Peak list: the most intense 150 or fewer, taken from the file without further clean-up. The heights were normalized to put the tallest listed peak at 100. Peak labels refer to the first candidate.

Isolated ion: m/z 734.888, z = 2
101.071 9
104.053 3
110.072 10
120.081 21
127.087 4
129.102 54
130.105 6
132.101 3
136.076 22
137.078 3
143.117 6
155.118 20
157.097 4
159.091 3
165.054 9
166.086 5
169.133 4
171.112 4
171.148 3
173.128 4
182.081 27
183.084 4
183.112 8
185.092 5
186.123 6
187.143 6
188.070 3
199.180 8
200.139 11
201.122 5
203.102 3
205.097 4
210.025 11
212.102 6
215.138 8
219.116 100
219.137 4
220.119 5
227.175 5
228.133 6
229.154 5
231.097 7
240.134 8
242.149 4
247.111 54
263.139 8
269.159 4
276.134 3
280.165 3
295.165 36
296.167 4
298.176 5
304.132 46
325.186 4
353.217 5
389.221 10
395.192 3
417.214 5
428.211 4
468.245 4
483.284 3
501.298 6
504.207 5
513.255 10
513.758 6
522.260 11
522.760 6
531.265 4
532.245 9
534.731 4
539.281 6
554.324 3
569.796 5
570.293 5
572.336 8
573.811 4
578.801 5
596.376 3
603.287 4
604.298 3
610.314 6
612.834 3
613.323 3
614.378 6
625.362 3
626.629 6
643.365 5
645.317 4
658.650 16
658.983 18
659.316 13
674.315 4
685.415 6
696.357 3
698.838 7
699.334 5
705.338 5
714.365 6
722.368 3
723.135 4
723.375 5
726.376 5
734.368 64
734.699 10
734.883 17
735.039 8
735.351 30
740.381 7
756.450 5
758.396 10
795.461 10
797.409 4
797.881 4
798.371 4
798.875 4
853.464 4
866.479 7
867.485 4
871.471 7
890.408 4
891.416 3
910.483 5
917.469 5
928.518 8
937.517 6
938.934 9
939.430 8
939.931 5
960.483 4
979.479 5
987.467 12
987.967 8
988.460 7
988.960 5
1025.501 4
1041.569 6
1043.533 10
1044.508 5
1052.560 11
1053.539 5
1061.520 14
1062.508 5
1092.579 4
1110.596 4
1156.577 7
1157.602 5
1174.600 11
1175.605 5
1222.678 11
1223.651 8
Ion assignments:
y1	182.081
y2	295.165
y7	795.461
y8	866.479
y9	937.517
y10	1052.560
y12	1222.678
b2	247.111
b3	304.132
b4	417.214
b5	532.245
b6	603.287
b7	674.315
b10	960.483
b11	1061.520
b11^2+	531.265
b12	1174.600
y7-18^2+	389.221
b2-64	183.112
b3-64	240.134
b4-64	353.217
b5-64	468.245
b6-64	539.281
b7-64	610.314
b11-18	1043.533
b11-17	1044.508
b11-18^2+	522.260
b12-17	1157.602
b12-18^2+	578.801
a2	219.116
a3	276.134
parent-17^2+	726.376
parent^2+	734.883
internal VG-28	129.102
internal GL-28	143.117
internal VG	157.097
internal GL	171.112
internal TT-18	185.092
internal GK	186.123
internal TI-28	187.143
internal IL-28	199.180
internal TT	203.102
internal TI	215.138
internal IL	227.175
imm M	104.053
imm Y	136.076
internal VG-28 iso1	130.105
imm Y iso1	137.078
y1 iso1	183.084
a2 iso1	220.119
y2 iso1	296.167
b11-18^2+ iso1	522.760
y8 iso1	867.485
b12 iso1	1175.605
Call: M[Oxidation]VGLDAAGKTTILY
Confidence in the match: very high
Lower-ranked matches: -
Modified residues: oxidation on M1
Chemical formula: C65H109N15O21S
Calculated monoisotopic mass: 1467.7643 Da
Explained intensity: 49%
Bond coverage: 10 of 13

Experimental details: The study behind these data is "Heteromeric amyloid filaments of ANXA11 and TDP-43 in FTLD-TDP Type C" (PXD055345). Sample organism: Homo sapiens. Sample conditions: material: prefrontal cortex, sarkosyl-insoluble filament extract; clinical group: FTLD-TDP type C; extract: sarkosyl-insoluble, chymotrypsin digest; fraction: 4. The proteins had been digested by chymotrypsin. Spectra were recorded on Q Exactive Plus using HCD fragmentation.